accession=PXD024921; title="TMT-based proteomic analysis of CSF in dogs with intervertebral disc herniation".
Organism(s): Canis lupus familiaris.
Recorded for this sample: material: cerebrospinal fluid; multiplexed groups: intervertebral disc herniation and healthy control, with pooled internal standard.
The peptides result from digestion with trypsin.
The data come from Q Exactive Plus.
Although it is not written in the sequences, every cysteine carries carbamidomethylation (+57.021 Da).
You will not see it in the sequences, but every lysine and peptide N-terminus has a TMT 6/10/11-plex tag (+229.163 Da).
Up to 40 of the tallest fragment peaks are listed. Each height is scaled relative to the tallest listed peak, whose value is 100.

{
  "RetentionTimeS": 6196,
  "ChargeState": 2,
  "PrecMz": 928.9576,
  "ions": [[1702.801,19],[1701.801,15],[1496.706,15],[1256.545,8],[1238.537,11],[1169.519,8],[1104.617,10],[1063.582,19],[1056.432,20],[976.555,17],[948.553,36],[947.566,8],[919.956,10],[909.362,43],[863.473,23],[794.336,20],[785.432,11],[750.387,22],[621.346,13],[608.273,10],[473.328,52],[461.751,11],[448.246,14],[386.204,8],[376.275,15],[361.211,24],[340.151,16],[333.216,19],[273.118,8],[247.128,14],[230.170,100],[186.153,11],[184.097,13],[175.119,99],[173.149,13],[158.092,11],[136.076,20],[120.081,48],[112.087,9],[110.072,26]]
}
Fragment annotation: whole tag at 230.170, y1 at 175.119, imm(F) at 120.081, b6 at 909.362, y8 at 948.553, b1 at 361.211, b5 at 794.336, b7 at 1056.432, y9 at 1063.582, a1 at 333.216, y13 at 1496.706, b2 at 448.246, b9-H2O at 1238.537, y1-NH3 at 158.092, b3 at 608.273, prec-H2O++ at 919.956, imm(R-NH3) at 112.087, y3-NH3 at 386.204, b8 at 1169.519, b9 at 1256.545, y2-NH3 at 273.118
Leading candidate: MSCADDFLSVVLN[Deamidated]R
Probability: 0.99
PTMs: deamidation on N13
Molecular formula: C76[13C]4H130N19[15N]O26S2
Error: -0.2 ppm
Explained intensity: 62%
Bonds covered: 9 of 13
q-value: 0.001
Residues the ladder does not order: A4-D5, V10-N13